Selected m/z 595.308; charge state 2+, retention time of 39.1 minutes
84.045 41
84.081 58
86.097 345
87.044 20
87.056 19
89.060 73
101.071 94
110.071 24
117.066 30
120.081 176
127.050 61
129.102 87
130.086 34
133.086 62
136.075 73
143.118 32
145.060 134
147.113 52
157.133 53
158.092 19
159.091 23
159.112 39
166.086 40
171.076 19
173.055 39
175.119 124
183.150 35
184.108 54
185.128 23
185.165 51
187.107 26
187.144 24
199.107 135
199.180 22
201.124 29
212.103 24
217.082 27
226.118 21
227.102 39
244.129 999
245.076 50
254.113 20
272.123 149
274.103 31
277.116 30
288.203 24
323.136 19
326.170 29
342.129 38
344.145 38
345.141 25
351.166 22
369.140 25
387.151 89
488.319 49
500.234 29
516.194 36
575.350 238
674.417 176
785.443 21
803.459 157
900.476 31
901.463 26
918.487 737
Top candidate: [+57.0215]-DVDEVSSLLR, 50% or D[+57.0215]VDEVSSLLR, 35% or another sequence or form, 15%
Positional isomers that this scan does not fully resolve.
Measured neutral mass: 1188.601 Da
Peaks accounted for for the first candidate: 84.045 -> imm E-H2O | 86.097 -> imm L/I | 145.060 -> a1 | 158.092 -> y1-NH3 | 159.112 -> int VS-CO | 173.055 -> b1 | 175.119 -> y1 | 187.107 -> int VS | 201.124 -> int SL | 217.082 -> int DE-CO | 244.129 -> a2 | 245.076 -> int DE | 254.113 -> b2-H2O | 272.123 -> b2 | 288.203 -> y2 | 344.145 -> int VDE | 369.140 -> b3-H2O | 387.151 -> b3 | 488.319 -> y4 | 516.194 -> b4 | 575.350 -> y5 | 674.417 -> y6 | 785.443 -> y7-H2O | 803.459 -> y7 | 900.476 -> y8-H2O | 901.463 -> y8-NH3 | 918.487 -> y8

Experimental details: The protein sample was treated with trypsin for digestion. Mass spectrometer Q Exactive, fragmentation HCD.